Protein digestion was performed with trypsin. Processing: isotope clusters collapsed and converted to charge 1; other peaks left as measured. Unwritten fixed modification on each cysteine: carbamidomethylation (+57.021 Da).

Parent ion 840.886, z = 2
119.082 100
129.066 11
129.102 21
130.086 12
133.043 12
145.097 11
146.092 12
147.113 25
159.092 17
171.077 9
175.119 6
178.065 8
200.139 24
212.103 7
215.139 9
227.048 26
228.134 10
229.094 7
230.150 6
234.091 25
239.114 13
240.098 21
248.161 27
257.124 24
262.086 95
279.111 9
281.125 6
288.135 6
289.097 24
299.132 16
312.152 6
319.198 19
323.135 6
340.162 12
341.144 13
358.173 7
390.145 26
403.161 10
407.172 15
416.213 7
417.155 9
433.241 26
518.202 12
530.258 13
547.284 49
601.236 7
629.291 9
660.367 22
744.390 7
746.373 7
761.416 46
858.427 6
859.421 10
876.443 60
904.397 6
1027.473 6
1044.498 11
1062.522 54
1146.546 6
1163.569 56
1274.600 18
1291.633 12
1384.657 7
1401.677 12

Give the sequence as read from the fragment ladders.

Precursor m/z = 840.886, charge = 2+, neutral mass = 1679.757 Da.

Here is the y series, read from the C-terminus and starting from water plus a proton (19.018):
y1 147.113: +128.095 = K
y2 248.161: +101.048 = T
y3 319.198: +71.037 = A
y4 433.241: +114.043 = N
y5 547.284: +114.043 = N
y6 660.367: +113.083 = L/I
y7 761.416: +101.049 = T
y8 876.443: +115.027 = D
y9 1062.522: +186.079 = W
y10 1163.569: +101.047 = T
y11 1291.633: +128.064 = Q
Subtract the last y ion from the whole peptide (MH+): 389.13 = residues left unassigned

b ions read from the N-terminal end; the starting point is a proton (1.007):
b2 262.086: +261.079 = maybe C(+57.02) + T, or M(+15.99) + N; order not shown
b3 390.145: +128.059 = Q
b4 518.202: +128.057 = Q

What the steps support is <261.079>QQTWDTLNNATK; they leave the rest open. L = Leu or Ile.

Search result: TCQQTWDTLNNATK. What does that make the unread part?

261.079 Da is TC[Carbamidomethyl], whose residues add up to 261.078.
The whole peptide comes to 1679.757 Da, against 1679.757 measured.

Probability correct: 0.99
Marked peaks:
b2 262.086
y8 876.443
y10 1163.569
y9 1062.522
y5 547.284
y7 761.416
y2 248.161
b3 390.145
y4 433.241
y1 147.113
a2 234.091
internal-QQ 257.124
internal-CQ 289.097
internal-LN-CO 200.139
y6 660.367
y1-H2O 129.102
y3 319.198
y11-NH3 1274.600
Imm-W 159.092
y5-NH3 530.258
y1-NH3 130.086
y12-H2O 1401.677
y11 1291.633
b4 518.202
internal-QQT-H2O 340.162
Imm-C(cam) 133.043
internal-TWD 403.161
y8-NH3 859.421
internal-LN 228.134
internal-TL 215.139
internal-CQQ 417.155
internal-QQT 358.173
y4-NH3 416.213
b5-H2O 601.236
internal-NN 229.094
y7-NH3 744.390
y10-NH3 1146.546
internal-TW 288.135
y2-H2O 230.150
y8-H2O 858.427